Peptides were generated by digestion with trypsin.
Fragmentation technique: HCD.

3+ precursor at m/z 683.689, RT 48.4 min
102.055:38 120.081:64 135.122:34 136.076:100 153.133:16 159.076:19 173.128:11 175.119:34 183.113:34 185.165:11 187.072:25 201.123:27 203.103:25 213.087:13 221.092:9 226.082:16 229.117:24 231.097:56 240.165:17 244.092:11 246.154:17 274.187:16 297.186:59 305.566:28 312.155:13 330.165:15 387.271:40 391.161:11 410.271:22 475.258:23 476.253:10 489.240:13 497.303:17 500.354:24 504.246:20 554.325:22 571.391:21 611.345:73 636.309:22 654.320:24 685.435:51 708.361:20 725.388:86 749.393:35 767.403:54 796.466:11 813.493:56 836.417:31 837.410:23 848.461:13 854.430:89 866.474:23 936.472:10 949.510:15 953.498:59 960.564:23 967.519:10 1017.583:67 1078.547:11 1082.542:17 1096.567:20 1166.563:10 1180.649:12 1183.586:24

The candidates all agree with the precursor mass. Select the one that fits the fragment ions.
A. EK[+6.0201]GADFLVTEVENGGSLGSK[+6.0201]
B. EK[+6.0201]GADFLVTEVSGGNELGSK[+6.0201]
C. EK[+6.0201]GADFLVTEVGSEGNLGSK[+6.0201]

Candidate A.

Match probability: 99%
Peak assignments: a1+ 102.055; immonium F 120.081; y1-H2O+ 135.122; y1+ 153.133; int AD-CO 159.076; int VT-CO 173.128; int VT-H2O 183.113; int AD 187.072; int VT 201.123; int TE-CO 203.103; int TE-H2O 213.087; int EN-H2O 226.082; int EV 229.117; int TE 231.097; y2+ 240.165; int EN 244.092; b2-H2O+ 246.154; y3+ 297.186; int VTE-H2O 312.155; int VTE 330.165; int GADF 391.161; y4+ 410.271; b9-H2O++ 475.258; b5-H2O+ 489.240; y5+ 497.303; y6+ 554.325; y7+ 611.345; b6-H2O+ 636.309; b6+ 654.320; y8-NH3+ 708.361; y8+ 725.388; b7-H2O+ 749.393; b7+ 767.403; y9-H2O+ 836.417; y9-NH3+ 837.410; b8-H2O+ 848.461; y9+ 854.430; b8+ 866.474; y10-NH3+ 936.472; b9-H2O+ 949.510; y10+ 953.498; b9+ 967.519; b10-H2O+ 1078.547; y11+ 1082.542; b10+ 1096.567; y12-NH3+ 1166.563; y12+ 1183.586